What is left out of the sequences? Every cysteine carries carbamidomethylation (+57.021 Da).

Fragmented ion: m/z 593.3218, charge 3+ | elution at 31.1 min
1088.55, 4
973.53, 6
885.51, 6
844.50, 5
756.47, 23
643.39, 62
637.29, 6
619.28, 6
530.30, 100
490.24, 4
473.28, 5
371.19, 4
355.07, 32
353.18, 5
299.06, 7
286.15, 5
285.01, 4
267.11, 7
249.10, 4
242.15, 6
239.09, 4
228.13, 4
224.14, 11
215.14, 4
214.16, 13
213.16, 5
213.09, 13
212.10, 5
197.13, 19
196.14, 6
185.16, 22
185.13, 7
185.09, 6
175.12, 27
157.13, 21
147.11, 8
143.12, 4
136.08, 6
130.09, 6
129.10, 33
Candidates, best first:
* QLEHEKQELLGAVQR, probability 0.99
Modifications: none
Precursor error: -2.6 ppm
Explained peaks: 175.12 y1; 214.16 a2; 224.14 b2-18; 228.13 internal-VQ; 242.15 b2; 249.10 internal-EH-18; 267.11 internal-EH; 286.15 y2-17; 353.18 b3-18; 371.19 b3; 473.28 y4; 490.24 b4-18; 530.30 y5; 619.28 b5-18; 637.29 b5; 643.39 y6; 756.47 y7; 885.51 y8

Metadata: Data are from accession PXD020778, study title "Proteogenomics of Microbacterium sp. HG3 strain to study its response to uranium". The material is from Microbacterium sp. Protein digestion was performed with trypsin. Acquired on Q Exactive HF.